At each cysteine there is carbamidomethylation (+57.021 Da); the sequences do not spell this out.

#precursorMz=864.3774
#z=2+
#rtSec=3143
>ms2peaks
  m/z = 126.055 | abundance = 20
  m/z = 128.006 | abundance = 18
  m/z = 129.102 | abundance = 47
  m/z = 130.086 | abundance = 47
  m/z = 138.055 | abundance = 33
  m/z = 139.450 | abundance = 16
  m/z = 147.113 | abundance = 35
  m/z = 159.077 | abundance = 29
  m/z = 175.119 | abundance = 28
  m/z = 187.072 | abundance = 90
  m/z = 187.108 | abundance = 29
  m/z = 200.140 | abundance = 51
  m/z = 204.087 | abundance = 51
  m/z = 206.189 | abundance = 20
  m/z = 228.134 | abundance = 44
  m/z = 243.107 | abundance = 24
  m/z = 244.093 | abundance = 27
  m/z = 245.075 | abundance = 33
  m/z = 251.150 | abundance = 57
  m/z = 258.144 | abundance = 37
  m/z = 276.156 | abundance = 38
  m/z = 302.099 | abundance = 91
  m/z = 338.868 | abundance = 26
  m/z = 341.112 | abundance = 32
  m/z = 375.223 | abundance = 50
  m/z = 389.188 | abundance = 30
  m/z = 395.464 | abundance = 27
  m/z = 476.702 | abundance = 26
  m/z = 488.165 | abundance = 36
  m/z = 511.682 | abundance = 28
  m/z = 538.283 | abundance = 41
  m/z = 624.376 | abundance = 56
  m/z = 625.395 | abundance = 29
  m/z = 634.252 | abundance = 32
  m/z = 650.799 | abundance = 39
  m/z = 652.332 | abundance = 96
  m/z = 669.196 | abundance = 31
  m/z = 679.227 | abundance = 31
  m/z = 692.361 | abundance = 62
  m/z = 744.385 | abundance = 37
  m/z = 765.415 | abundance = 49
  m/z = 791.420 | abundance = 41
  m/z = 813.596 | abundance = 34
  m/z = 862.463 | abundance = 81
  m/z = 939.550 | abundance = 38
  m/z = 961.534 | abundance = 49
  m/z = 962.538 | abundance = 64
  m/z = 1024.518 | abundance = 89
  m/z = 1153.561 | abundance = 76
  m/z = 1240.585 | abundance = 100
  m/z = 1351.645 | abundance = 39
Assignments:
  147.11 y1
  276.16 y2
  375.22 y3
  538.28 y4
  652.33 y5
  765.42 y6
  1024.52 y8
  1153.56 y9
  1240.59 y10
  187.07 b2
  302.10 b3
  488.17 b5
  129.10 y1-H2O
  130.09 y1-NH3
  258.14 y2-H2O
  341.11 b4-H2O
  159.08 a2
  200.14 internal-IN-CO
  228.13 internal-IN
What it could be:
#1 GEDGESECVINYVEK, 99%
Molecular formula: C71H110N18O30S; Calculated mass: 1726.7356 Da; Source protein: Cytosolic 10-formyltetrahydrofolate dehydrogenase (Aldh1l1, Q8R0Y6); Location: 397-411; Observed mass: 1726.740 Da; Stretches of unproven order: G1-E2, G4-E5, C8-V9

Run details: Species of origin: Mus musculus. Sample details: material: brain tryptic digest; dose: 100 ng peptide injected. Proteins were proteolysed with trypsin. Peptides were fragmented with HCD and the spectra were recorded on Q Exactive.